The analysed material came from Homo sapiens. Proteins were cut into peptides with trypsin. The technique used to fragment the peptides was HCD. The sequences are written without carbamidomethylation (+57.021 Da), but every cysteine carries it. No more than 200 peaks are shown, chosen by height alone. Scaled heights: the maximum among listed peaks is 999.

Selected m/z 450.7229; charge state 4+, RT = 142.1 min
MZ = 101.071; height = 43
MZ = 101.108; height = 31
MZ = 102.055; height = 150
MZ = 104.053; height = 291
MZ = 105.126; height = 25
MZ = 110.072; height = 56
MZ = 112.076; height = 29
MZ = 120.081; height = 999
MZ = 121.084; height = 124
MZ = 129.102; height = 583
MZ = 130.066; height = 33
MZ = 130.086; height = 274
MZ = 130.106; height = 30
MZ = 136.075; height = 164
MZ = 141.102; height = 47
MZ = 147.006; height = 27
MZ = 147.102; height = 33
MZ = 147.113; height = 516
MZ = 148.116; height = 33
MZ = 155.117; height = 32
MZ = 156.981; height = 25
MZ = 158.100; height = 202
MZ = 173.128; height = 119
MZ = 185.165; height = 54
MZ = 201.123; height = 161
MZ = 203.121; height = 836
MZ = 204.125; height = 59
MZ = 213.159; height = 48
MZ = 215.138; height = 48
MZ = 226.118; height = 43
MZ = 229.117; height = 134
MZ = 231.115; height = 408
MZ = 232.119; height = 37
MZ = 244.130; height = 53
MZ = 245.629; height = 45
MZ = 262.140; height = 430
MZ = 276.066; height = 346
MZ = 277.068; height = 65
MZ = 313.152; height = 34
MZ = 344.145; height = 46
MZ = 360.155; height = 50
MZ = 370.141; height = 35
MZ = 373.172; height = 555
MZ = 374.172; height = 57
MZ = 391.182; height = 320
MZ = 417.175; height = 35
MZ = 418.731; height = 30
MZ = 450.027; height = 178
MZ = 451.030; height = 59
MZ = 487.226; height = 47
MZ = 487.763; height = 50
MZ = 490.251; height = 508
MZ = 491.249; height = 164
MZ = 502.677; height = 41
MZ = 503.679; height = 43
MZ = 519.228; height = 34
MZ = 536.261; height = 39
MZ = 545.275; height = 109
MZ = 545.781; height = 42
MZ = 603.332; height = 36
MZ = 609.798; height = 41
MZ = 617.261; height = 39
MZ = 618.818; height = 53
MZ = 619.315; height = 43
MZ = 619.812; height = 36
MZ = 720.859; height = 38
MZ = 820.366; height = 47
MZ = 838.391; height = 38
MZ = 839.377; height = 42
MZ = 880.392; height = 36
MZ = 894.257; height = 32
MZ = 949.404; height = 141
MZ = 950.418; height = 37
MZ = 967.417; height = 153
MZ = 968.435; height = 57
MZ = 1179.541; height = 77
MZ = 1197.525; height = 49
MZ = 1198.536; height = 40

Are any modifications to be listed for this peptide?
No.

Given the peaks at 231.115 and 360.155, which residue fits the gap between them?
The match is glutamate (E): gap 129.040, residue mass 129.043.

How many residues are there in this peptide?
It contains 16 residues.

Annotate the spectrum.
| m/z | ion |
|---|---|
| 101.11 | imm(K) |
| 102.06 | imm(E) |
| 104.05 | imm(M) |
| 120.08 | imm(F) |
| 121.08 | imm(F) M+1 |
| 129.10 | y1-H2O |
| 130.09 | y1-NH3 |
| 130.11 | y1-H2O M+1 |
| 147.11 | y1 |
| 148.12 | y1 M+1 |
| 173.13 | SI-CO internal |
| 185.17 | IV-CO internal |
| 201.12 | SI internal |
| 203.12 | a2 |
| 204.13 | a2 M+1 |
| 213.16 | IV internal |
| 229.12 | VE internal |
| 231.12 | b2 |
| 232.12 | b2 M+1 |
| 244.13 | y2-H2O |
| 245.63 | y4^2+ |
| 262.14 | y2 |
| 344.15 | VED internal |
| 360.16 | b3 |
| 373.17 | y3-H2O |
| 374.17 | y3-H2O M+1 |
| 391.18 | y3 |
| 417.18 | b4 |
| 487.76 | y9^2+ |
| 490.25 | y4 |
| 491.25 | y4 M+1 |
| 545.28 | y10^2+ |
| 545.78 | y10^2+ M+1 |
| 603.33 | y5 |
| 609.80 | y11-H2O^2+ |
| 618.82 | y11^2+ |
| 619.32 | y11^2+ M+1 |
| 619.81 | y11^2+ M+2 |
| 720.86 | y13^2+ |
| 1179.54 | b11-H2O |
| 1197.53 | b11 |
| 1198.54 | b11 M+1 |

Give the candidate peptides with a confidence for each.
MVEGFFDRGASIVEDK 0.99

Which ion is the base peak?
m/z 120.081 represents imm(F), namely the immonium ion of phenylalanine.

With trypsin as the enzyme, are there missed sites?
1 skipped, after R8.